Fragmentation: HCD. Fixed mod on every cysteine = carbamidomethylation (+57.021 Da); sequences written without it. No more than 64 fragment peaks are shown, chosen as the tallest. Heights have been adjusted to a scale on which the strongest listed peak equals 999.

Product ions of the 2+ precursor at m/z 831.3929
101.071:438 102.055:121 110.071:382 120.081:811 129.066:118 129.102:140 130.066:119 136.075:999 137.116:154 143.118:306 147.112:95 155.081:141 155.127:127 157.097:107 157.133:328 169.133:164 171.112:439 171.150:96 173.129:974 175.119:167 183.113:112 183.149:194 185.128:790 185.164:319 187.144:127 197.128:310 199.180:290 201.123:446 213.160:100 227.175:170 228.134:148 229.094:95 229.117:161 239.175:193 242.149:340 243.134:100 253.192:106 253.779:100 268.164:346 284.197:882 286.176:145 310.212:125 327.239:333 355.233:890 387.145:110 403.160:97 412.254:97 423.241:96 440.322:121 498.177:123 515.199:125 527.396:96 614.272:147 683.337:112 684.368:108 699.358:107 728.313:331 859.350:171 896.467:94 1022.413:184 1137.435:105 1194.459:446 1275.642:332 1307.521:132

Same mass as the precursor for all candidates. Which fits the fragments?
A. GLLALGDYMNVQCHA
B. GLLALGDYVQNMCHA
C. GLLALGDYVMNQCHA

Result: A, GLLALGDYMNVQCHA. Compare the matched b and y ions: 12 for A, 9 for B and 10 for C.

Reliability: 99%
Ion assignments: 387.15 [y3] | 515.20 [y4] | 614.27 [y5] | 728.31 [y6] | 859.35 [y7] | 1022.41 [y8] | 1137.44 [y9] | 1194.46 [y10] | 171.11 [b2] | 284.20 [b3] | 355.23 [b4] | 1275.64 [b12] | 498.18 [y4-NH3] | 143.12 [a2] | 327.24 [a4] | 242.15 [ALG internal] | 101.07 [imm Q] | 110.07 [imm H] | 136.08 [imm Y]